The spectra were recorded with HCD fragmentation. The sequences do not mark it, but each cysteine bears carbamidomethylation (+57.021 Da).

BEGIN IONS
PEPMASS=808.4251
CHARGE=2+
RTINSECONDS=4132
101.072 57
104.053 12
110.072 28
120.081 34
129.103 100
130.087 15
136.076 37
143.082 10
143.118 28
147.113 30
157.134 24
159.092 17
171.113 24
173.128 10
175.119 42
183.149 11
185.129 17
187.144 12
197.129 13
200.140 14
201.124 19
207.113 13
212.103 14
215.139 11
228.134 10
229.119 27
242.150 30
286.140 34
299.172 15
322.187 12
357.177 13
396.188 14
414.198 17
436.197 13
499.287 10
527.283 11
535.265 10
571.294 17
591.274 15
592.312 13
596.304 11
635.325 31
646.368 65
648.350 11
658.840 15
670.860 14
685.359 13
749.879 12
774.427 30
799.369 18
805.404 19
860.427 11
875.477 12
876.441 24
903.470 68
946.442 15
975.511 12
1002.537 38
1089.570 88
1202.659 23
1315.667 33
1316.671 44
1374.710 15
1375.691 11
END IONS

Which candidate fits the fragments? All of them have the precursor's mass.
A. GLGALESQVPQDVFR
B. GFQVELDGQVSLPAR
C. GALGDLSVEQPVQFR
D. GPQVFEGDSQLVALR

Choice C, GALGDLSVEQPVQFR. Matched b and y ions by option: 5 for A, 1 for B, 13 for C and 1 for D.

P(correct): 99%
Fragment ions: {"y1": 175.12, "y2": 322.19, "y5": 646.37, "y6": 774.43, "y7": 903.47, "y8": 1002.54, "y9": 1089.57, "y10": 1202.66, "y12": 1374.71, "b3": 242.15, "b4": 299.17, "b5": 414.20, "b6": 527.28, "b5-H2O": 396.19, "b7-H2O": 596.30, "a2": 101.07, "a6": 499.29, "int. LGD": 286.14, "int. VEQ": 357.18, "F immonium": 120.08}
Probably mixed in: GLQPEDVNLLVTCR/2 at m/z 807.42, with b2 171.11, y3 436.20, y4 535.27, y5 648.35, y7 875.48, y11 1315.67